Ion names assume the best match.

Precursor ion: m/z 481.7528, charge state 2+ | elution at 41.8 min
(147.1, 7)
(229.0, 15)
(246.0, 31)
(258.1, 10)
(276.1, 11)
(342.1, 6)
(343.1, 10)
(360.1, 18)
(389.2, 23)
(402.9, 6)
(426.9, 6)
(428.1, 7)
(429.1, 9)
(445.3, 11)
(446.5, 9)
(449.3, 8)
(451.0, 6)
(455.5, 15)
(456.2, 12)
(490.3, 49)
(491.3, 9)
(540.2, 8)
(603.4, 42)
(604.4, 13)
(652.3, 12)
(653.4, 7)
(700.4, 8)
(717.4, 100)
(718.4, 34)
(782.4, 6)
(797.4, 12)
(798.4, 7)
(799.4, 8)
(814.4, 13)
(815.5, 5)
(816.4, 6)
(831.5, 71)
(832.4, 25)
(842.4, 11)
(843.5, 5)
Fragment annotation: 147.1 (y1), 276.1 (y2), 389.2 (y3), 490.3 (y4), 603.4 (y5), 717.4 (y6), 831.5 (y7), 246.0 (b2), 360.1 (b3), 816.4 (b7), 258.1 (y2-H2O), 700.4 (y6-NH3), 814.4 (y7-NH3), 229.0 (b2-NH3), 342.1 (b3-H2O), 343.1 (b3-NH3), 456.2 (b4-NH3), 799.4 (b7-NH3), 491.3 (y4 isotope), 604.4 (y5 isotope), 718.4 (y6 isotope), 815.5 (y7-NH3 isotope), 832.4 (y7 isotope)
Possible sequences:
1. MNNLTLEK (confidence 0.99)
Modified residues: none | Chemical formula: C40H71N11O14S | Theoretical neutral mass: 961.4903 Da | Matched intensity: 78% | Bonds covered: 7 of 7 | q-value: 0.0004 | Species: Mesomycoplasma hyopneumoniae | Measured neutral mass: 961.491 Da

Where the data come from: Organisms in this study: Mesomycoplasma hyopneumoniae 232 and Mycoplasma feriruminatoris. Sample conditions: strain: 232; material: cells; medium: Hayflick medium without glucose with 0.5% sodium pyruvate; time: 48 h growth. Proteolysis: trypsin. The peptide ions were fragmented by CID; the mass spectrometer was LTQ Orbitrap Velos. Fragment masses are of low resolution, good to about 0.5 m/z.